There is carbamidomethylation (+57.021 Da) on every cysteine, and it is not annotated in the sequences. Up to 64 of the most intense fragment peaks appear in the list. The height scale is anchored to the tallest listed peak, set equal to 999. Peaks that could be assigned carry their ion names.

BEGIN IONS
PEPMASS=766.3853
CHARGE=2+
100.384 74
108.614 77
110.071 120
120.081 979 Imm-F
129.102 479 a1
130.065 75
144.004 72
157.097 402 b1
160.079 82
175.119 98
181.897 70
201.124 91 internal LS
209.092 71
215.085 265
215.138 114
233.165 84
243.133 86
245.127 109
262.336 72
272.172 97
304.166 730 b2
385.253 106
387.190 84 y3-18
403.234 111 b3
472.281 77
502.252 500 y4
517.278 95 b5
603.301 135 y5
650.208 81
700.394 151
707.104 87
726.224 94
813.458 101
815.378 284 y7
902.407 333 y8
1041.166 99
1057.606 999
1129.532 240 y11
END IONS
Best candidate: (+43.01)-IFVGGLSPDTPEEK 90%
Modifications: carbamylation on the N-terminus
Error: -0.4 ppm
Cleavages seen: 8 of 13
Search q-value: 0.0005
Source protein: Heterogeneous nuclear ribonucleoprotein D0 (HNRNPD, Q14103)
Position in protein: 184-197
Precursor neutral mass: 1530.756 Da

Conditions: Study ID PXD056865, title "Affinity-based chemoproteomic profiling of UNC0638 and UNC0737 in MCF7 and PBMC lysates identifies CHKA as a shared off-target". The analysed material came from Homo sapiens. Conditions of this sample: strain: MCF7; material: whole cell lysate; extract: affinity pull-down on immobilised UNC0965 (biotinylated UNC0638). The digest was prepared with trypsin. Data were collected on Q Exactive. Where isotope peaks gave a fragment's charge, it was converted to its singly charged m/z.